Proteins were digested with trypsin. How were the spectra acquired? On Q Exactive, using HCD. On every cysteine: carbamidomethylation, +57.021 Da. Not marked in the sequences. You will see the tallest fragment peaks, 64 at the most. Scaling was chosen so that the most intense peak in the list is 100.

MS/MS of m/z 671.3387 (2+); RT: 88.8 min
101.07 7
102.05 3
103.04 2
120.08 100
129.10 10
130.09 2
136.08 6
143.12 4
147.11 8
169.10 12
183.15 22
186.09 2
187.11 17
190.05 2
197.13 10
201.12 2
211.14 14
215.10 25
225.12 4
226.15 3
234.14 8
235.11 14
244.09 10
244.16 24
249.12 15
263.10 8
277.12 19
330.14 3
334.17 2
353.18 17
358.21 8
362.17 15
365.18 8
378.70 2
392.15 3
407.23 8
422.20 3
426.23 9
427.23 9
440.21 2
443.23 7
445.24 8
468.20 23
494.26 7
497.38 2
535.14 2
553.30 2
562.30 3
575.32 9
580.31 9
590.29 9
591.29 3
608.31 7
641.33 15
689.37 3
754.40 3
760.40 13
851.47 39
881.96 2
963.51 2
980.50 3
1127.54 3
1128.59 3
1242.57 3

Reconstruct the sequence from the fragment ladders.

The precursor m/z of 671.3387 at charge 2+ translates to a neutral mass of 1340.663 Da.

Starting from water plus a proton (19.018), the y series reads from the C-terminus:
y1 147.11: +128.09 = K
y2 244.16: +97.05 = P
y3 407.23: +163.07 = Y
y4 494.26: +87.03 = S
y5 641.33: +147.07 = F
y6 754.40: +113.07 = L/I
y7 851.47: +97.07 = P
y8 980.50: +129.03 = E
Remainder from the last y ion to MH+: 361.17 = a stretch that the mass alone does not identify

Reading the b ions from the N-terminus, with a proton (1.007) as the start:
b2 215.10: +214.09 = possibly D + V (order not shown)
b3 362.17: +147.07 = F

Combined: [214.09 Da]FEPLFSYPK. These steps give only the mass of each gap. Each L may be isoleucine.

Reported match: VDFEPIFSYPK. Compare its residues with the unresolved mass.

214.09: VD, 214.095 by calculation
Calculated mass 1340.665 Da; observed 1340.663 Da.

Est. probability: 0.99
Labelled peaks: imm. F (120.08); y7 (851.47); b2 (215.10); y2 (244.16); PI-28 internal (183.15); FE internal (277.12); a2 (187.11); y5 (641.33); FE-28 internal (249.12); b3 (362.17); FS internal (235.11); PI internal (211.14); y1-18 (129.10); y7^2+ (426.23); PIF internal (358.21); PIFS internal (445.24); y3 (407.23); DF internal (263.10); y1 (147.11); y4 (494.26); imm. Y (136.08); y2-18 (226.15); DFE internal (392.15); y10 (1242.57); y8 (980.50); y6 (754.40); imm. E (102.05); y1-17 (130.09); a3 (334.17)